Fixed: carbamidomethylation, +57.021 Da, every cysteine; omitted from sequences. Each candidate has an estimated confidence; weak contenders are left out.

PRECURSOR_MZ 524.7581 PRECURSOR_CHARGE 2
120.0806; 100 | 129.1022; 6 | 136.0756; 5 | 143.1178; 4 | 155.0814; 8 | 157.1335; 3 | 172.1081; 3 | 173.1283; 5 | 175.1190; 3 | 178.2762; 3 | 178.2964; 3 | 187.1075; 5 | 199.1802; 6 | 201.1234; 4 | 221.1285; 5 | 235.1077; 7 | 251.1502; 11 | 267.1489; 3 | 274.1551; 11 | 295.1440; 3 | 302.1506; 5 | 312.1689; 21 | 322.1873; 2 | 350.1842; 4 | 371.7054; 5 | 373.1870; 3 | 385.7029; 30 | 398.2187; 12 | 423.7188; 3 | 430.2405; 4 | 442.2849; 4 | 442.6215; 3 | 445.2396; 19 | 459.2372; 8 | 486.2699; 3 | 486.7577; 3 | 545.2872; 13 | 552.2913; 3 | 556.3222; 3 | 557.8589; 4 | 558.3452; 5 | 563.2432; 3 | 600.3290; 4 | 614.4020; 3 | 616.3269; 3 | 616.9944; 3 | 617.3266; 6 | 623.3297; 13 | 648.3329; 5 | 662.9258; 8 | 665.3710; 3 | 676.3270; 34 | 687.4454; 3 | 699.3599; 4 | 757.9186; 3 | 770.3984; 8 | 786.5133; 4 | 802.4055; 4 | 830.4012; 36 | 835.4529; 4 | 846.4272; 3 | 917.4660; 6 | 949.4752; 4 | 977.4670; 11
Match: AAMVLSGEDR (0.90)
PTMs: none
Monoisotopic mass: 1047.5019 Da
Precursor error: -0.2 ppm
Matched intensity: 11%
Bonds covered: 4 of 9
Source protein: Splicing regulator SDE2 (Sde2, Q8K1J5)
Protein's organism: Mus musculus
Order taken from the database: A2-V4, S6-D9
Fragment assignments: 175.1190: y1, 563.2432: y5, 676.3270: y6, 977.4670: y9, 373.1870: b4, 486.2699: b5

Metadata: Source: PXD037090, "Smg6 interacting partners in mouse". In terms of species, the sample is from Mus musculus. Enzyme used for proteolysis: trypsin. Recorded with HCD fragmentation (instrument: LTQ Orbitrap Elite).